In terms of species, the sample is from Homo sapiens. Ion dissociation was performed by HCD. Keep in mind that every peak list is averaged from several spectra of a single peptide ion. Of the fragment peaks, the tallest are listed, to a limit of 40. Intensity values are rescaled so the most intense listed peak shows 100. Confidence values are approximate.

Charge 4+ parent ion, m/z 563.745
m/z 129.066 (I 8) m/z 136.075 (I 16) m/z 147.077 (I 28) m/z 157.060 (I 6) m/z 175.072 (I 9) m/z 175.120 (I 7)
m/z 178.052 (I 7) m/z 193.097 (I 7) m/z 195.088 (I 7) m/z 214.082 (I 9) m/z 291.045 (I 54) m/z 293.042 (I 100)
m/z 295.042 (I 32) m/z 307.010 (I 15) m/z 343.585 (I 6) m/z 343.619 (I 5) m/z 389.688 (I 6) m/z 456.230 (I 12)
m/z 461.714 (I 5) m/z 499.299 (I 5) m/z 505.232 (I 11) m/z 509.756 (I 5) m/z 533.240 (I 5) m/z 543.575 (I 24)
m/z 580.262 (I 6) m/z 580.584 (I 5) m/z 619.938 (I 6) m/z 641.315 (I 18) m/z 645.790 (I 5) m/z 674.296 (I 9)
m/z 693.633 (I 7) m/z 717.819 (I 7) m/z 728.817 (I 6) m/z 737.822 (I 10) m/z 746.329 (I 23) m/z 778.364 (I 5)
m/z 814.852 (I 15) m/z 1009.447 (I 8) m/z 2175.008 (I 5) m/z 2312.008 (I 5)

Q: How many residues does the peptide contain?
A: Length: 23 residues.

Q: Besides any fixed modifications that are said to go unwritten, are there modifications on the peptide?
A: No modification to report.

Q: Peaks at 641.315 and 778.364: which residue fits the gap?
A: The gap equals 137.049 and corresponds to histidine (H), which has a residue mass of 137.059.

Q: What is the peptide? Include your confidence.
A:
  SSGYTQHGSGSGHSSGHGQHGSR (prob. 99%)

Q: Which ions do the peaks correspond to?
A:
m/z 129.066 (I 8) [?] m/z 136.075 (I 16) [imm. Y] m/z 147.077 (I 28) [a2] m/z 157.060 (I 6) [b2-H2O] m/z 175.072 (I 9) [b2] m/z 175.120 (I 7) [y1]
m/z 178.052 (I 7) [?] m/z 193.097 (I 7) [?] m/z 195.088 (I 7) [internal HG] m/z 214.082 (I 9) [b3-H2O] m/z 291.045 (I 54) [?] m/z 293.042 (I 100) [?]
m/z 295.042 (I 32) [?] m/z 307.010 (I 15) [?] m/z 343.585 (I 6) [?] m/z 343.619 (I 5) [?] m/z 389.688 (I 6) [y7++] m/z 456.230 (I 12) [y4]
m/z 461.714 (I 5) [y9++] m/z 499.299 (I 5) [?] m/z 505.232 (I 11) [y10++] m/z 509.756 (I 5) [?] m/z 533.240 (I 5) [?] m/z 543.575 (I 24) [y17+++]
m/z 580.262 (I 6) [?] m/z 580.584 (I 5) [?] m/z 619.938 (I 6) [y19+++] m/z 641.315 (I 18) [y6] m/z 645.790 (I 5) [y13++] m/z 674.296 (I 9) [y14++]
m/z 693.633 (I 7) [?] m/z 717.819 (I 7) [y15++] m/z 728.817 (I 6) [?] m/z 737.822 (I 10) [?] m/z 746.329 (I 23) [y16++] m/z 778.364 (I 5) [y7]
m/z 814.852 (I 15) [y17++] m/z 1009.447 (I 8) [y10] m/z 2175.008 (I 5) [?] m/z 2312.008 (I 5) [?]

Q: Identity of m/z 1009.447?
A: At m/z 1009.447: y10, corresponding to the last 10 residues (SSGHGQHGSR), charge 1+.

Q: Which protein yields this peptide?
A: Hornerin (HRNR, Q86YZ3), residues 475 to 497.

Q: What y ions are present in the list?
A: y1, y4, y6, y7, y9, y10, y13, y14, y15, y16, y17 and y19.

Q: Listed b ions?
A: b2.